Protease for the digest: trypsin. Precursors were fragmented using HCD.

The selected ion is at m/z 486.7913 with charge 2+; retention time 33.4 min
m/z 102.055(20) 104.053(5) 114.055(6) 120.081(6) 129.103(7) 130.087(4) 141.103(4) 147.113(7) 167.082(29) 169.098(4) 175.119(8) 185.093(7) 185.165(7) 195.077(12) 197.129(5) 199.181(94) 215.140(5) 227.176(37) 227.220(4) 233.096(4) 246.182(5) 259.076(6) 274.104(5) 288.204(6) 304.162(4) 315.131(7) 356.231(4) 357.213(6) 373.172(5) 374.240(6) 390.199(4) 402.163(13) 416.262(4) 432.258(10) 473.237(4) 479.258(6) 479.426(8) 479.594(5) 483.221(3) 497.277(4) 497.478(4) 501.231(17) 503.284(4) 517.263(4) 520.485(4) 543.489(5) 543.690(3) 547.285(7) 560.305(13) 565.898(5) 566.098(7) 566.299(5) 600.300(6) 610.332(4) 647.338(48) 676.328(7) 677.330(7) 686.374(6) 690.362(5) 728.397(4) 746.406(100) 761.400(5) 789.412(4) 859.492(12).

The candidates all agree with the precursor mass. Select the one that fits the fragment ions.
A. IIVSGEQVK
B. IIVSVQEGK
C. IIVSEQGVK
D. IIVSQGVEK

IIVSGEQVK (A). Matching b and y ions: 9 for A, 6 for B, 7 for C and 6 for D.

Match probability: 0.99
Peak labels: 746.406 = y7, 199.181 = a2, 647.338 = y6, 227.176 = b2, 102.055 = Imm-E, 560.305 = y5, 402.163 = SGEQ internal, 859.492 = y8, 315.131 = GEQ internal, 129.103 = y1-H2O, 147.113 = y1, 374.240 = y3, 357.213 = y3-NH3, 246.182 = y2, 274.104 = SGE internal, 373.172 = VSGE internal, 356.231 = y3-H2O, 728.397 = y7-H2O, 503.284 = y4, 130.087 = y1-NH3
Likely co-fragmented peptide: EMEM[Oxidation]ELEDERK (3+, m/z 485.54): 432.258 = y3, 547.285 = y4, 676.328 = y5, 789.412 = y6